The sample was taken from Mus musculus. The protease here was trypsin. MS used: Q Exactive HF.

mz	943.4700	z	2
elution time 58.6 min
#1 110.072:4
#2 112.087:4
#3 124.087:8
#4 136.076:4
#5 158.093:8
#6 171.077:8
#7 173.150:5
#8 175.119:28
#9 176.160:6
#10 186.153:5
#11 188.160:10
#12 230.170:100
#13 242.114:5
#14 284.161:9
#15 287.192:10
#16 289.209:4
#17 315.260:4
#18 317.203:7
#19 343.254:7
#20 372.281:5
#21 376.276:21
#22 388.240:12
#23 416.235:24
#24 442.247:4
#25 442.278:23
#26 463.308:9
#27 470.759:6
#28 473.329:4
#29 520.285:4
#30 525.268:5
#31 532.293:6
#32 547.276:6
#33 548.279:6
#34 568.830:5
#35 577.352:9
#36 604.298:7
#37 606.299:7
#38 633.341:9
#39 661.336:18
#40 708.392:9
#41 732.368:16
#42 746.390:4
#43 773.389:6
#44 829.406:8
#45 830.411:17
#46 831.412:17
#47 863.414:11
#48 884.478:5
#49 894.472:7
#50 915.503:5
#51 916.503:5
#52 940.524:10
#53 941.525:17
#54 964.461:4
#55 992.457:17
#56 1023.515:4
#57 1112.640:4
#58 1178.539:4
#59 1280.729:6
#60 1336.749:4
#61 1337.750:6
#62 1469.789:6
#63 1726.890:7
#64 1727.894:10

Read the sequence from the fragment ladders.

The 2+ precursor ion, m/z 943.4700, has neutral mass 1884.925 Da.

We read the y series from the C-terminus, starting from water plus a proton (19.018):
y1 376.276: +357.258 = K(+229.16)
y2 463.308: +87.032 = S
y3 577.352: +114.044 = N
y4 708.392: +131.040 = M
y5 894.472: +186.080 = W
y6 1023.515: +129.043 = E
Spacing between the final y ion and MH+: 862.42 = unidentified residues

b ions in order from the N-terminus, measured from a proton (1.007):
b1 317.203: +316.196 = S with the terminal +229.16
b3 532.293: +215.090 = a gap that may be N + T, or Q + S (this step gives no order)
b4 661.336: +129.043 = E
b5 732.368: +71.032 = A
b6 863.414: +131.046 = M
b7 992.457: +129.043 = E
b8 1178.539: +186.082 = W

Sequence with mass gaps: (tmt)-S(215.090 Da)EAMEWMNSK(tmt).

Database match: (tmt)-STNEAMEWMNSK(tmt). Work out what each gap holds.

- TN: calculated 215.091, observed 215.090
The whole peptide comes to 1884.912 Da, against 1884.925 measured.

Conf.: 0.99
Peak identities:
tag ion	230.170
a1	289.209
b1	317.203
y1	376.276
y2	463.308
b3	532.293
y3	577.352
y8-18^2+	604.298
a4	633.341
b4	661.336
y4	708.392
b5	732.368
b6	863.414
y5	894.472
a7	964.461
b7	992.457
y6	1023.515
b8	1178.539